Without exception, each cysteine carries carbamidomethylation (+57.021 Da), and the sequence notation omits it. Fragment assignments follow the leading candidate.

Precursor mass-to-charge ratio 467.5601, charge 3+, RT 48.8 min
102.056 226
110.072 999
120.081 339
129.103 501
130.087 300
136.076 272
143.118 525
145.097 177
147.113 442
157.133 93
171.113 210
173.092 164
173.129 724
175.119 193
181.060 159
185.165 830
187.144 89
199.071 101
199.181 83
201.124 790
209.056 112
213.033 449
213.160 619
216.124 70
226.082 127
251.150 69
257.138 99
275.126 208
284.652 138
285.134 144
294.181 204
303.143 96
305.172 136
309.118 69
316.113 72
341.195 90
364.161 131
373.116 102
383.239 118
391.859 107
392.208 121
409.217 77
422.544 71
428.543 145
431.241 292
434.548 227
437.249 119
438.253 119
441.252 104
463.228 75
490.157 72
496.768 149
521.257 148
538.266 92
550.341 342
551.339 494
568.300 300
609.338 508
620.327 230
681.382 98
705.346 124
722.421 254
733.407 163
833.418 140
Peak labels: 102.056 is a_1, 110.072 is imm H, 120.081 is imm F, 129.103 is y_1-H2O, 130.087 is y_1-NH3, 147.113 is y_1, 216.124 is y_3^2+, 226.082 is b_2-H2O, 284.652 is y_4^2+, 294.181 is y_2, 341.195 is y_5^2+, 373.116 is b_3-H2O, 431.241 is y_3, 441.252 is y_7^2+, 496.768 is y_8-H2O^2+, 568.300 is y_4, 681.382 is y_5
What it could be:
1. ENM[Oxidation]ESLIHHFK	0.99
PTMs: oxidation on M3; Chemical formula: C61H93N17O19S; Backbone bonds with an ion: 6 of 10; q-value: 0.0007; Neutral mass: 1399.658 Da

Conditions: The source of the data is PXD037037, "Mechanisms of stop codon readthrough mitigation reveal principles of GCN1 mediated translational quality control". Species listed for the study: Caenorhabditis elegans and Homo sapiens. Peptides were generated by digestion with trypsin. Peptides were fragmented with HCD and the spectra were recorded on Q Exactive HF.